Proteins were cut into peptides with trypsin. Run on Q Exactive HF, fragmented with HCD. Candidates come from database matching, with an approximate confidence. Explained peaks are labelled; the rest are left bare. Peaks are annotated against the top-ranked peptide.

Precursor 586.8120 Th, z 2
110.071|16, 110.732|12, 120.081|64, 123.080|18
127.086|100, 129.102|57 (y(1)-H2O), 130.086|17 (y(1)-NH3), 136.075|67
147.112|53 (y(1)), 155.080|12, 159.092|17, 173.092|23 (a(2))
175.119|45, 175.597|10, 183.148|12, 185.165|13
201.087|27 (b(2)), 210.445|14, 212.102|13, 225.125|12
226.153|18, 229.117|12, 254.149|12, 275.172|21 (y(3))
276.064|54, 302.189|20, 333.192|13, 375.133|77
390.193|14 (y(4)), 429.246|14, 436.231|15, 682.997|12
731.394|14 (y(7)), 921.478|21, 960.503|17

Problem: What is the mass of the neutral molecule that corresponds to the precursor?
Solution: Neutral mass = 2 × (m/z − 1.00728) = 1171.609 Da.

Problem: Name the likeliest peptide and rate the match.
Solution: AELQDLLDAGK
Reliability: confident

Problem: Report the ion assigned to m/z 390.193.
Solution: Peak at m/z 390.193, assigned y(4): the last 4 residues (DAGK), charge 1+.

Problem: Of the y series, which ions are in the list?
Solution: y1, y3, y4 and y7.

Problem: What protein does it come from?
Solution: peptide-methionine (S)-S-oxide reductase (PHATRDRAFT_17362, B7FP23), residues 126 to 136.

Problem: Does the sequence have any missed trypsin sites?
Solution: Missed sites: 0.